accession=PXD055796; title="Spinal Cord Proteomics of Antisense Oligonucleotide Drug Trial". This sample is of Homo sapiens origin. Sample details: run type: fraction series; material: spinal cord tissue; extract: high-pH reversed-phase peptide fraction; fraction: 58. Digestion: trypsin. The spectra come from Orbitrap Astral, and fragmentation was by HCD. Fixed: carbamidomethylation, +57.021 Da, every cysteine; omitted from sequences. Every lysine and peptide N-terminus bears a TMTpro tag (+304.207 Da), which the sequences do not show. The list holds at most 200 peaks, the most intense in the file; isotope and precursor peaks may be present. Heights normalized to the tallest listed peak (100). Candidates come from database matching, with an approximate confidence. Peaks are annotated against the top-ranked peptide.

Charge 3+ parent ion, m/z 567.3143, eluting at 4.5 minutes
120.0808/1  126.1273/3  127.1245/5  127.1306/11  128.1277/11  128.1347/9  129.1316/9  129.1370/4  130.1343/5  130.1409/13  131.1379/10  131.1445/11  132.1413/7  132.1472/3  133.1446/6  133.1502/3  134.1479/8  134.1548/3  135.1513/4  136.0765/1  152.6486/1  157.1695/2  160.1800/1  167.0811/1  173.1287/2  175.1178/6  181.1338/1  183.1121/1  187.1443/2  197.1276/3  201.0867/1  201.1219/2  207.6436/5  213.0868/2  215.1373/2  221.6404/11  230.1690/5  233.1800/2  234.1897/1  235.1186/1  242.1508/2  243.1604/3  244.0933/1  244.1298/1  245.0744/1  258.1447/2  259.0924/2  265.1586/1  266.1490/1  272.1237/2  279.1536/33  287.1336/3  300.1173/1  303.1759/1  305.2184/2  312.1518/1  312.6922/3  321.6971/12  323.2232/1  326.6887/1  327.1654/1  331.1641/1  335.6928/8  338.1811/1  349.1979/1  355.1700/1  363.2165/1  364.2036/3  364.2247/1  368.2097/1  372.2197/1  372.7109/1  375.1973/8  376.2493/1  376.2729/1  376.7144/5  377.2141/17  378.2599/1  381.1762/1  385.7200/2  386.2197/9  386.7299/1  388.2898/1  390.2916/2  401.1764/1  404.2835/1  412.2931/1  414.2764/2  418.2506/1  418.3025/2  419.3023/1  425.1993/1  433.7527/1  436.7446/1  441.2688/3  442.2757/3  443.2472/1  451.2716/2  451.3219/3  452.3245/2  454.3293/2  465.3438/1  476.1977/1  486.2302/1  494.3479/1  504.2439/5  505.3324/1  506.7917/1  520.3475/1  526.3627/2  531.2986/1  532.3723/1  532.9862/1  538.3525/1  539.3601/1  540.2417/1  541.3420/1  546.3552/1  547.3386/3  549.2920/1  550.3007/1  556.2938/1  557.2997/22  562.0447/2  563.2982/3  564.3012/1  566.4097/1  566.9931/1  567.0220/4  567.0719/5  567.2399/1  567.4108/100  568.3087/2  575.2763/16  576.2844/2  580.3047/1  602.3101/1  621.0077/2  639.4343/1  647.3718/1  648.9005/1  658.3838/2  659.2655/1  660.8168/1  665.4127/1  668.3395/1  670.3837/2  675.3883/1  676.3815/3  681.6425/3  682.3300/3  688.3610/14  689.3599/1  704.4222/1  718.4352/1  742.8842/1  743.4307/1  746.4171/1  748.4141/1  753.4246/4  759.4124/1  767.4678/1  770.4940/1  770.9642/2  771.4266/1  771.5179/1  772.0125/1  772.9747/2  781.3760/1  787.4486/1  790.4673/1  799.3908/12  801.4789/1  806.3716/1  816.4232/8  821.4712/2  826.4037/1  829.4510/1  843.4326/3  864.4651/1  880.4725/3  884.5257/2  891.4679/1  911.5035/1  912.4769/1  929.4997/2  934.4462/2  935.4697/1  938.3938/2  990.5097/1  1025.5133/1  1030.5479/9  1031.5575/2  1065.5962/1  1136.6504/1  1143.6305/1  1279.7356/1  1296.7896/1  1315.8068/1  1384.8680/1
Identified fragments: 126.13 [reporter ion] | 127.12 [reporter ion] | 127.13 [reporter ion] | 128.13 [reporter ion] | 128.13 [reporter ion] | 129.13 [reporter ion] | 129.14 [reporter ion] | 130.13 [reporter ion] | 130.14 [reporter ion] | 131.14 [reporter ion] | 131.14 [reporter ion] | 132.14 [reporter ion] | 132.15 [reporter ion] | 133.14 [reporter ion] | 133.15 [reporter ion] | 134.15 [reporter ion] | 134.15 [reporter ion] | 135.15 [reporter ion] | 175.12 [y1] | 187.14 [internal IT-CO] | 197.13 [internal IT-H2O] | 201.09 [internal AE] | 215.14 [internal IT] | 221.64 [b1²⁺] | 242.15 [internal LQ] | 272.12 [internal AEA] | 279.15 [b2²⁺] | 287.13 [y2-NH3] | 326.69 [b3-H2O²⁺] | 335.69 [b3²⁺] | 375.20 [y3] | 377.21 [b4-H2O²⁺] | 386.22 [b4²⁺] | 414.28 [a1] | 433.75 [b5-H2O²⁺] | 442.28 [b1] | 443.25 [internal DITL] | 486.23 [y4-H2O] | 504.24 [y4] | 506.79 [b6²⁺] | 557.30 [b2] | 575.28 [y5] | 576.28 [y5 isotope] | 670.38 [b3] | 688.36 [y6] | 689.36 [y6 isotope] | 753.42 [b4-H2O] | 771.43 [b4] | 799.39 [y7-NH3] | 816.42 [y7] | 884.53 [b5] | 911.50 [y8-H2O] | 912.48 [y8-NH3] | 929.50 [y8] | 1030.55 [y9] | 1031.56 [y9 isotope] | 1143.63 [y10]
Leading candidate: HDITLQLAEAER
Match confidence: almost certain, 99%
Modified residues: only the fixed ones
Explained intensity: 53%
Protein's organism: Homo sapiens
Observed mass: 1698.921 Da
Order not fixed by the main ion series: A10-E11